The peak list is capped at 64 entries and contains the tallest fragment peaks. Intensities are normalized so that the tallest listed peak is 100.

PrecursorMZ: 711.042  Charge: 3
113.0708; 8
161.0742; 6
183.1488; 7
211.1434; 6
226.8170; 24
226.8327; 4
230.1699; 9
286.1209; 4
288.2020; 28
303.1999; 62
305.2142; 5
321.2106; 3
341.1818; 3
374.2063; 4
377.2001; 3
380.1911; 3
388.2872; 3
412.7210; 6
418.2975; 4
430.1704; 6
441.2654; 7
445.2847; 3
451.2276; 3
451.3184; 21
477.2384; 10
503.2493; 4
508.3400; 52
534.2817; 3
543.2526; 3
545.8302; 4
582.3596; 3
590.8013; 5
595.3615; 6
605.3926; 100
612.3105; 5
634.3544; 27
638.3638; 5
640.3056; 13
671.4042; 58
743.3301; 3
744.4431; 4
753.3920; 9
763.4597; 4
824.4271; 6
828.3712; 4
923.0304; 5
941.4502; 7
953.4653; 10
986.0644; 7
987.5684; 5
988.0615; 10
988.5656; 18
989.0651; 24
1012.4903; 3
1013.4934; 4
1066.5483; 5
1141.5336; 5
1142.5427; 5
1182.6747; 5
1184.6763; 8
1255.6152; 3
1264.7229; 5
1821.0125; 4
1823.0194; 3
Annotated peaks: 451.32 y1+ +K[TMTpro], 508.34 y2+ +G, 605.39 y3+ +P, 303.20 y3++, 763.46 y5+ +GT, 286.12 b3+ +GMP, 828.37 b7+, 941.45 b8+ +I, 1012.49 b9+ +A, 1141.53 b10+ +E, 161.07 a2+, 374.21 internal PLY, 380.19 internal EHI, 430.17 internal YEH, 451.23 internal EHIA, 503.25 internal PLYE, 543.25 internal LYEH, 640.31 internal PLYEH, 753.39 internal PLYEHI, 305.21 whole tag, 1013.49 b9+ isotope, 1142.54 b10+ isotope
First choice: GMPLYEHIAELNGTPGK[TMTpro]
Certainty: 99%
PTMs: a TMTpro tag on K17; Intensity explained: 47%; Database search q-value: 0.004; Precursor neutral mass: 2130.104 Da; Order not shown by the fragments: G1-P3, L4-H7, L11-N12, G13-T14

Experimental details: The protease used was trypsin. Run on Orbitrap Fusion Lumos.